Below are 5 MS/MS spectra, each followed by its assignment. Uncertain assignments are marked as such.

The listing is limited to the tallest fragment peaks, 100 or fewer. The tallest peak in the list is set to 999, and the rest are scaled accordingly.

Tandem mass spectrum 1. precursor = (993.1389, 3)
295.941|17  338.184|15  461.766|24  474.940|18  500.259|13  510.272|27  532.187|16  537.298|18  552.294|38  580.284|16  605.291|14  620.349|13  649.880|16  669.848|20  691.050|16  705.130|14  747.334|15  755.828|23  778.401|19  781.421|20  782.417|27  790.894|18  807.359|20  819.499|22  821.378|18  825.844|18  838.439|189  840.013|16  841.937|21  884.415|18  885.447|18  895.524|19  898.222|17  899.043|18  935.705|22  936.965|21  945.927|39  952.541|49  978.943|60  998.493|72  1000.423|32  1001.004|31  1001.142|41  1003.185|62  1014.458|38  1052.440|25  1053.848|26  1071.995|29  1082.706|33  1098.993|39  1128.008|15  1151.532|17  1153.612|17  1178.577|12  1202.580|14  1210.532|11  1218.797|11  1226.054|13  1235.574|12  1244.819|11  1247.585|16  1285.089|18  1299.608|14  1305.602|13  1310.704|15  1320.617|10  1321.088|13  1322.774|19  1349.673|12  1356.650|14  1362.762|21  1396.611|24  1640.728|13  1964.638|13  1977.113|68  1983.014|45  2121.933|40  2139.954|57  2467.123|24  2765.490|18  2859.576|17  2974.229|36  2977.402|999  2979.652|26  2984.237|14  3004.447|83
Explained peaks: [(338.18, "y2 +YR"), (510.27, "y4 +TA"), (781.42, "y6 +GK(hib)"), (838.44, "y7 +G"), (778.40, "y13++"), (580.28, "b5"), (1210.53, "b11"), (747.33, "b14++ +PDA"), (1640.73, "b15 +F"), (2139.95, "b19"), (1098.99, "b20++ +G"), (1285.09, "b23++ +GK(hib)T"), (1320.62, "b24++ +A"), (2121.93, "b19-H2O"), (1226.05, "b22-NH3++"), (2977.40, "precursor")]
Plausible peptides:
#1 SQHVQVEEGSEPDAFWEALGGK(hib)TAYR: about even, 40%
#2 anything else: about even, 60%
Precursor neutral mass: 2976.395 Da

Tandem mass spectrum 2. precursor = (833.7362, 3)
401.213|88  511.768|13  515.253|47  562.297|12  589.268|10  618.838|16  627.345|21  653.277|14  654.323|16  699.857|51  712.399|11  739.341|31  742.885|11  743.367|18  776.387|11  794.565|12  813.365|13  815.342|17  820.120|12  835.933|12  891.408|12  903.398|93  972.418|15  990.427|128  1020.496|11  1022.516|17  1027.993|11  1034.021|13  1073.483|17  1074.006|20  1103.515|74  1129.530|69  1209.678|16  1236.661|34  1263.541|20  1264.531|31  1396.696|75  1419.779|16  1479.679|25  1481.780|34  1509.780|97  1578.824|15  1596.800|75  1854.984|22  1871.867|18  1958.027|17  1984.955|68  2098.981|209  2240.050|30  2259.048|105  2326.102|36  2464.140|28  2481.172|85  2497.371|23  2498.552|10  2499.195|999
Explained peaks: [(401.21, "y3 +PER"), (515.25, "y4 +N"), (743.37, "y6 +DL"), (903.40, "y7 +C(cam)"), (990.43, "y8 +S"), (1103.52, "y9 +L"), (1263.54, "y10 +C(cam)"), (739.34, "y11++ +K(hib)"), (1129.53, "y18++"), (1022.52, "b9"), (511.77, "b9++"), (1236.66, "b10 +K(hib)"), (618.84, "b10++"), (1396.70, "b11 +C(cam)"), (1509.78, "b12 +L"), (1596.80, "b13 +S"), (1871.87, "b15 +C(cam)D"), (1984.96, "b16 +L"), (2098.98, "b17 +N"), (972.42, "y8-H2O"), (2240.05, "y18-H2O"), (1578.82, "b13-H2O"), (1481.78, "a12"), (2499.20, "precursor")]
Plausible peptides:
#1 IQLTDHTNVK(hib)C(cam)LSC(cam)DLNPER: highly likely, 90%
Molecular formula: C103H171N31O37S2
Calculated monoisotopic mass: 2498.1894 Da
Precursor neutral mass: 2498.187 Da
Residues the ladder does not order: I1-Q2, L3-V9, P18-R20

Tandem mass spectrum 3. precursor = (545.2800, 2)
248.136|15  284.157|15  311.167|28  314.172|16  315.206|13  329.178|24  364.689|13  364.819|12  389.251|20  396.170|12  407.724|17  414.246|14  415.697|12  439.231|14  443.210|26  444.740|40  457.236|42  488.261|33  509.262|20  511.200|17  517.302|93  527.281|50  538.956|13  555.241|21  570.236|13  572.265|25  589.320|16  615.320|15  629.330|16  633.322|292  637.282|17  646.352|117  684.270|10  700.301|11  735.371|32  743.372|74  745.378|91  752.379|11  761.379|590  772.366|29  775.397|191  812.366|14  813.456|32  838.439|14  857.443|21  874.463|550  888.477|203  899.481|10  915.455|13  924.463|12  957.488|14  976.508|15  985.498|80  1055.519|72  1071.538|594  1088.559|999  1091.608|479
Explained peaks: [(389.25, "y2 +K(hib)R"), (633.32, "y4 +DE"), (761.38, "y5 +Q"), (874.46, "y6 +L"), (488.26, "y7++ +T"), (329.18, "b3 +NTL"), (457.24, "b4 +Q"), (572.27, "b5 +D"), (915.46, "b7 +EK(hib)"), (615.32, "y4-H2O"), (743.37, "y5-H2O"), (857.44, "y6-NH3"), (957.49, "y7-H2O"), (311.17, "b3-H2O"), (439.23, "b4-H2O"), (555.24, "b5-NH3")]
Plausible peptides:
#1 NTLQDEK(hib)R: highly likely, 90%
Molecular formula: C44H76N14O18
Calculated monoisotopic mass: 1088.5462 Da
Precursor neutral mass: 1088.545 Da
Residues the ladder does not order: none

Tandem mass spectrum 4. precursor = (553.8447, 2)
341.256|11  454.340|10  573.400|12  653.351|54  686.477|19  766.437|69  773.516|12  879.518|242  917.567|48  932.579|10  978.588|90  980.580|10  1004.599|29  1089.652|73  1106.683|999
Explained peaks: [(653.35, "y4"), (766.44, "y5 +L"), (879.52, "y6 +L"), (978.59, "y7 +V"), (341.26, "b3 +KVL"), (454.34, "b4 +L"), (1106.68, "precursor")]
Plausible peptides:
#1 KVLLEK(hib)YK: more likely than not, 80%
#2 KVLLEKYK(hib): less likely, 10%
#3 anything else: less likely, 10%
Precursor neutral mass: 1105.675 Da

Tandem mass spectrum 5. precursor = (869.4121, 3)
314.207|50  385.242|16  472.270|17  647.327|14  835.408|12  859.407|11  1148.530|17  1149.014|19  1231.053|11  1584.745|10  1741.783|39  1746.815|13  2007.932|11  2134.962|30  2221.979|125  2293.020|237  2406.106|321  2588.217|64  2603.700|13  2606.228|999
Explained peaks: [(647.33, "y5"), (1584.75, "y12"), (2134.96, "y16"), (2221.98, "y17 +S"), (2293.02, "y18 +A"), (2406.11, "y19 +I"), (314.21, "b3 +SLI"), (385.24, "b4 +A"), (472.27, "b5 +S"), (859.41, "b8 +EEE"), (2606.23, "precursor")]
Plausible peptides:
#1 SLIASEEEYSTK(hib)EDKYEEEIK: less likely, 20%
#2 SLIASEEEYSTKEDK(hib)YEEEIK: less likely, 20%
#3 anything else: about even, 60%
Precursor neutral mass: 2605.214 Da

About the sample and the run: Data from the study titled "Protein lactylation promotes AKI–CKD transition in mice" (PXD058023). The biological source of the sample is Mus musculus. The enzyme used for digestion was trypsin. Analysis was carried out on timsTOF Pro. Multiply charged fragments may be listed at their singly charged m/z, since the data were charge-deconvoluted.